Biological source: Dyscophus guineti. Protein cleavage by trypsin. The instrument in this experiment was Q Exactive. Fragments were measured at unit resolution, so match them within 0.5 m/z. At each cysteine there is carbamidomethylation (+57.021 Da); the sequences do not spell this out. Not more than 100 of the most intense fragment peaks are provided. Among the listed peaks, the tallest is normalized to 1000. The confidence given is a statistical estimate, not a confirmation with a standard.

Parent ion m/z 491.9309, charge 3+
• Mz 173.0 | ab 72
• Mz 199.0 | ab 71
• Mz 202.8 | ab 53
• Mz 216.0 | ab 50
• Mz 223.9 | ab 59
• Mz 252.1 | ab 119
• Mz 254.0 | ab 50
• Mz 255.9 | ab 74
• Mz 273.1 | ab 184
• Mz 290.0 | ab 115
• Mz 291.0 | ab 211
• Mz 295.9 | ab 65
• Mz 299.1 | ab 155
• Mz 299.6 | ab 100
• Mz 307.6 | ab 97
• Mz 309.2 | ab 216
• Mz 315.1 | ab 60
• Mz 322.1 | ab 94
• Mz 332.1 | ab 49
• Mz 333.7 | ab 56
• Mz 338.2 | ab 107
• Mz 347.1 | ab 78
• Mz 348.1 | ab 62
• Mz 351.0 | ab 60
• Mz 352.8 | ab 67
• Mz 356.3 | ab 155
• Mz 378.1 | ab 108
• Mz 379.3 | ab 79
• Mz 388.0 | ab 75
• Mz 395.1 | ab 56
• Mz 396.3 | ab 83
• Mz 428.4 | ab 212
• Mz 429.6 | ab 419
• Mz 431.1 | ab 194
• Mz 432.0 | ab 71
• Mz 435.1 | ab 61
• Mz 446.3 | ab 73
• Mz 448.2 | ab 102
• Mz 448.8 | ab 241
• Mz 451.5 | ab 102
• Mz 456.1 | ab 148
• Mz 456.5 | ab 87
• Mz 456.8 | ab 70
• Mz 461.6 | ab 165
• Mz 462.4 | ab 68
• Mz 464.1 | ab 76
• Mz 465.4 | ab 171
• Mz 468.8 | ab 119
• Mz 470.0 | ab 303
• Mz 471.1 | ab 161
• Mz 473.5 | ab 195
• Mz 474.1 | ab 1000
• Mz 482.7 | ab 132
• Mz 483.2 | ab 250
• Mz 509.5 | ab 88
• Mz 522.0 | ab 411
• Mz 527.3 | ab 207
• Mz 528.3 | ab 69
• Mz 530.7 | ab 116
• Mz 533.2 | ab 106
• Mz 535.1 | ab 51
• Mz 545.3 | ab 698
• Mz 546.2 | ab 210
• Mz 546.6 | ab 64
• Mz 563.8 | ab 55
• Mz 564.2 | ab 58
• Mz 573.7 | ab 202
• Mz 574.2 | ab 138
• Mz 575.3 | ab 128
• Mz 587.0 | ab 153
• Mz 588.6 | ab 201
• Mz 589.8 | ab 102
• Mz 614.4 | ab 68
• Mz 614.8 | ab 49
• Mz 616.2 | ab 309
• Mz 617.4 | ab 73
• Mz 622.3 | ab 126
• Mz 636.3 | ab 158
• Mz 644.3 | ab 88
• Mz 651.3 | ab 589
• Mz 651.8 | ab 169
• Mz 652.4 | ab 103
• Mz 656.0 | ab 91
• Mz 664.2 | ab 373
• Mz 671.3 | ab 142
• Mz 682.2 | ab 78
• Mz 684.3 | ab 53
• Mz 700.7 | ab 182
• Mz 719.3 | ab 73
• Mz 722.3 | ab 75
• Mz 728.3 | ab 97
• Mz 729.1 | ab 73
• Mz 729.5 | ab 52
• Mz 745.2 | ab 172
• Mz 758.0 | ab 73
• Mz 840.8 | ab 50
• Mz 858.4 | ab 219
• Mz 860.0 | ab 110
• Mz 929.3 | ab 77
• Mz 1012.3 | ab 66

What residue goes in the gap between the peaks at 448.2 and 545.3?
Measured gap 97.1 versus residue mass 97.1: a match to proline (P).

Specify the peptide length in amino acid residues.
14 residues.

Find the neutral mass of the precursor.
Evaluating 3 × (m/z − 1.00728) gives 1472.771 Da.

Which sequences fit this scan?
QVSVISDEAPTTVK
How sure: firm, 99%

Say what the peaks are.
474.1 y(9)++; 545.3 y(5)+; 429.6 b(8)++; 664.2 b(13)++; 616.2 y(6)+; 858.4 b(8)+; 546.2 y(5)+ 13C; 527.3 b(5)+; 273.1 y(5)++; 465.4 b(9)++ or y(9)-H2O++; 356.3 b(7)-H2O++; 530.7 y(10)++; 448.2 y(4)+; 728.3 y(7)-NH3+; 617.4 y(6)+ 13C; 614.4 b(6)+; 315.1 b(3)+; 564.2 b(11)++

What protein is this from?
PRIT domain-containing protein (A0AAU7BBB6), residues 2120 to 2133.

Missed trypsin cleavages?
The peptide contains none.

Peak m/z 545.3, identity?
The m/z 545.3 peak is y(5)+, meaning the last 5 residues (PTTVK), charge 1+.

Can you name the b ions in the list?
b3, b5, b6, b8, b11 and b13.